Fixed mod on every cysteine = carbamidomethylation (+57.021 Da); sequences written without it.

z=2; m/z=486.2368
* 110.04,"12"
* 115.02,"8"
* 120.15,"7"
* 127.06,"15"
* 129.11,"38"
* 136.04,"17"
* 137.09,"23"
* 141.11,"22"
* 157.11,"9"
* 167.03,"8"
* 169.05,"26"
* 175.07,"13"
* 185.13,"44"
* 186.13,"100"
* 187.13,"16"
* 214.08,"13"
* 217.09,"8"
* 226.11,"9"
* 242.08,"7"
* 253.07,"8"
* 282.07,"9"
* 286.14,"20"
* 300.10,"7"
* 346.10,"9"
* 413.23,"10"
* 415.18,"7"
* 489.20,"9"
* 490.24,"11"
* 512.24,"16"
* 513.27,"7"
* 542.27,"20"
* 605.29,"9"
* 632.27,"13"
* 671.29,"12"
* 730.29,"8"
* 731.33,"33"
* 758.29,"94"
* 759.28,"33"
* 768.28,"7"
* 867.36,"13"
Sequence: NVSEELDR[Label:13C(6)15N(4)] [99%]
PTMs: a heavy SILAC label on R8; Molecular formula: C32[13C]6H64N8[15N]4O17; Share of listed intensity explained: 47%; Bonds covered: 6 of 7; Source protein: Splicing factor 3B subunit 3 (SF3B3, Q15393); Observed mass: 970.459 Da; Order not shown by the fragments: N1-V2
Assigned peaks: 186.13: a2 | 758.29: y6 | 185.13: y1 | 759.28: y6 isotope | 542.27: y4 | 214.08: b2 | 671.29: y5 | 413.23: y3 | 282.07: y2-H2O | 167.03: y1-H2O | 300.10: y2

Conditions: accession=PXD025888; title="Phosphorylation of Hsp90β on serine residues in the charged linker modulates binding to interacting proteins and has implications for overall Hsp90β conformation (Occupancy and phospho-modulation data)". The sample analysed here came from Homo sapiens. Which instrument? Orbitrap Fusion. Fragment masses are of low resolution, good to about 0.5 m/z.